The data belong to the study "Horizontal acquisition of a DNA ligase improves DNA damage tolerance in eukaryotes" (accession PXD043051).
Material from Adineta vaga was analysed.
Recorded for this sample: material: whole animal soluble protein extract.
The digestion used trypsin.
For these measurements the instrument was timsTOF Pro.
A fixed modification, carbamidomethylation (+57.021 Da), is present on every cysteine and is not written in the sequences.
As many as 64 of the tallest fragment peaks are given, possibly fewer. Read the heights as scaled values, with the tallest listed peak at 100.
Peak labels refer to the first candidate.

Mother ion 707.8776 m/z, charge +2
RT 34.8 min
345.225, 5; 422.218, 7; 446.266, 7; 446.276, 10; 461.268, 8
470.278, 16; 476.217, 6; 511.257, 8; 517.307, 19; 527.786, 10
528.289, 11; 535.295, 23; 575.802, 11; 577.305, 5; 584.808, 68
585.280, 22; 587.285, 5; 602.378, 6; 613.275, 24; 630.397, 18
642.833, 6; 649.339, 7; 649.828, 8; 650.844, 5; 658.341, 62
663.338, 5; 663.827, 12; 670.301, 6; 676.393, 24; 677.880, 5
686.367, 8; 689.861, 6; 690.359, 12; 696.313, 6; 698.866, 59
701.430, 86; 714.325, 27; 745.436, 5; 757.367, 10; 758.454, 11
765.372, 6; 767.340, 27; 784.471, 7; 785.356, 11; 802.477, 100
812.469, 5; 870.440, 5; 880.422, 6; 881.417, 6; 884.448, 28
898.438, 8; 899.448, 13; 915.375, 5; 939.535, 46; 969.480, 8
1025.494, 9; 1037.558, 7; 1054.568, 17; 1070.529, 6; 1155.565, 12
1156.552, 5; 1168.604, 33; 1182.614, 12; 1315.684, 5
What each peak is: y3 345.225, y4 446.276, y9-H2O++ 461.268, y9++ 470.278, b4 476.217, y5 517.307, y10++ 527.786, y10++ 13C 528.289, y11-H2O++ 575.802, y11++ 584.808, a5 585.280, b5 613.275, y6 630.397, y12-H2O++ 649.339, y12-NH3++ 649.828, y12++ 658.341, b6-H2O 696.313, parent-H2O++ 698.866, y7 701.430, b6 714.325, a7 757.367, b7-H2O 767.340, y8-H2O 784.471, b7 785.356, y8 802.477, b8-H2O 880.422, b8-NH3 881.417, b8 898.438, y9 939.535, b9 969.480, y10 1054.568, b10 1070.529, y11 1168.604, y12 1315.684
Call: VFNDHTALATGIR (confidence 0.99)
Bonds covered: 10 of 12 | Precursor neutral mass: 1413.741 Da | Stretches of unproven order: G11-R13